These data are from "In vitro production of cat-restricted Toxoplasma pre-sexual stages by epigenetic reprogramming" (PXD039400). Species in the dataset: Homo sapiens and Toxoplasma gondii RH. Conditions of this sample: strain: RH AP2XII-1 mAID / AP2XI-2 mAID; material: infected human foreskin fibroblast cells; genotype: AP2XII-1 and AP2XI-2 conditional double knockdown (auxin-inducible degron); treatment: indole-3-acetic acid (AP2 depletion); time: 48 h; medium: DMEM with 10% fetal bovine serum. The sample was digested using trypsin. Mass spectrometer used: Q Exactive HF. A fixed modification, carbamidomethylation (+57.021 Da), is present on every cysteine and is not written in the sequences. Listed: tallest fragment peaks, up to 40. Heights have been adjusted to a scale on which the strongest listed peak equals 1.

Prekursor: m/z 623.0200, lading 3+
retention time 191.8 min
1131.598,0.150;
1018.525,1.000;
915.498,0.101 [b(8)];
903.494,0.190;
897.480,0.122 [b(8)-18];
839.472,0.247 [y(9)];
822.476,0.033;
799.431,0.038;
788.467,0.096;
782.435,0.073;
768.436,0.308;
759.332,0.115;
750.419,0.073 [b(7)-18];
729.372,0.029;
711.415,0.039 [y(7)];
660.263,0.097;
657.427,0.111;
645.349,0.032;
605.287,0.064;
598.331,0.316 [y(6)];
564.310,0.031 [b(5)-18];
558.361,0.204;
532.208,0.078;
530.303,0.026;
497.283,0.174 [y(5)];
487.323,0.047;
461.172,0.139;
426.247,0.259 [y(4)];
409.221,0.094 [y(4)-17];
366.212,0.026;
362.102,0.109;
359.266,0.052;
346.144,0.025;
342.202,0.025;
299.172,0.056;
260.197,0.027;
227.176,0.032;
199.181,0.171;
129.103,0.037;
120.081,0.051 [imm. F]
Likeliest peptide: EQKPVVSFIAGLTAPPGR (confidence 0.90)
PTMs: none
Theoretical neutral mass: 1866.0363 Da
Share of listed intensity explained: 31%
Backbone bonds with an ion: 6 of 17
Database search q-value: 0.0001
Source protein: Succinate--CoA ligase [ADP-forming] subunit alpha, mitochondrial (BN1205_084010, B9PTH6)
Location: 265-282
Protein's organism: Toxoplasma gondii
Neutral mass: 1866.038 Da
Probable second peptide in the scan: LIDDMVAQVLK (2+, m/z 622.85): b(2) 227.176, y(2) 260.197, b(3) 342.202, y(3) 359.266, y(4) 487.323, y(5) 558.361, y(6) 657.427, y(7) 788.467, y(8) 903.494, y(9) 1018.525